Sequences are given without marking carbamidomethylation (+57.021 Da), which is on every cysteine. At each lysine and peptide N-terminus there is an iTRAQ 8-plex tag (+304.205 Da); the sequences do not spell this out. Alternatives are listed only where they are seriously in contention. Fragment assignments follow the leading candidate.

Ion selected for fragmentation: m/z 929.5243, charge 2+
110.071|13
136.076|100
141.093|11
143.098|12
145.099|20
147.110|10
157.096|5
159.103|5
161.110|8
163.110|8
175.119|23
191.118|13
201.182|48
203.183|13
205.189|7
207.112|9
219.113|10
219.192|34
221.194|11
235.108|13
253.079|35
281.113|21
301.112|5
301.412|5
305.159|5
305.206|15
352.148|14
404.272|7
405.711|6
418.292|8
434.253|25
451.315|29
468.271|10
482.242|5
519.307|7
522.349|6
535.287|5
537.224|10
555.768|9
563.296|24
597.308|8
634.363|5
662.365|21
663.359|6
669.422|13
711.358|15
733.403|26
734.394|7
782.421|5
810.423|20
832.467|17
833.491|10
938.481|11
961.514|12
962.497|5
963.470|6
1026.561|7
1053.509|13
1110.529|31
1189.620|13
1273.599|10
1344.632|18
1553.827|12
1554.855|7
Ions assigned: 451.315 -> y1, 522.349 -> y2, 669.422 -> y3, 1026.561 -> y6, 434.253 -> b1, 563.296 -> b2, 662.365 -> b3, 733.403 -> b4, 832.467 -> b5, 961.514 -> b6, 1189.620 -> b8, 634.363 -> a3
Best candidate: EEVAVELDFAK
How sure: firm
Formula: C70[13C]14H136N18[15N]2O26
Error: -0.2 ppm
Matched intensity: 21%
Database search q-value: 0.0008
Protein match: Eukaryotic translation initiation factor 3 subunit F (C7M84_002488, A0A423TQV7)
Location: 61-71
Organism: Penaeus vannamei
Measured neutral mass: 1857.034 Da

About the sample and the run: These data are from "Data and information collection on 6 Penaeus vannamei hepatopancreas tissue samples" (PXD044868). Source species: Penaeus vannamei. Digestion protease: trypsin. The instrument used was Q Exactive HF.